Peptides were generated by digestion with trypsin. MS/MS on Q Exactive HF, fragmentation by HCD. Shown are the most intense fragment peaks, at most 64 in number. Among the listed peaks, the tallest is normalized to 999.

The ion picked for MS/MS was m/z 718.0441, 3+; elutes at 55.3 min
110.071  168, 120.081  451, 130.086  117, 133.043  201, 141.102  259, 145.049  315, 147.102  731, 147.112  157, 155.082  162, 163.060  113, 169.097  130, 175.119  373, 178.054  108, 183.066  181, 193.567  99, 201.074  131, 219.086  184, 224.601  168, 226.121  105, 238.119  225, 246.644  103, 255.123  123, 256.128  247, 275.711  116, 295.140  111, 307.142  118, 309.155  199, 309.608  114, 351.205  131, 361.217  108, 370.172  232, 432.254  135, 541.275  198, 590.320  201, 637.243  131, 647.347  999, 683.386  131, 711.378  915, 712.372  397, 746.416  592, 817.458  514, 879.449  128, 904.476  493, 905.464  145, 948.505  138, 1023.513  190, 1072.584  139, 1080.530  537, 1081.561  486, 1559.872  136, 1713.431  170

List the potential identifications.
1. RAPSEVAPASGGPASAVGSAAVSR | 99%

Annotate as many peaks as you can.
- int. AP-28, 141.102
- int. GP, 155.082
- int. AP, 169.097
- y1, 175.119
- int. GPA, 226.121
- int. APS-18, 238.119
- int. APS, 256.128
- y3, 361.217
- int. PASGG, 370.172
- y4, 432.254
- b5, 541.275
- y6, 590.320
- y7, 647.347
- a7, 683.386
- b7, 711.378
- p-17(3+), 712.372
- y8, 746.416
- y9, 817.458
- y10, 904.476
- y21-18(2+), 905.464
- b10-18, 948.505
- b11, 1023.513
- y12, 1072.584
- b12, 1080.530

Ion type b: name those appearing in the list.
b5, b7, b11 and b12.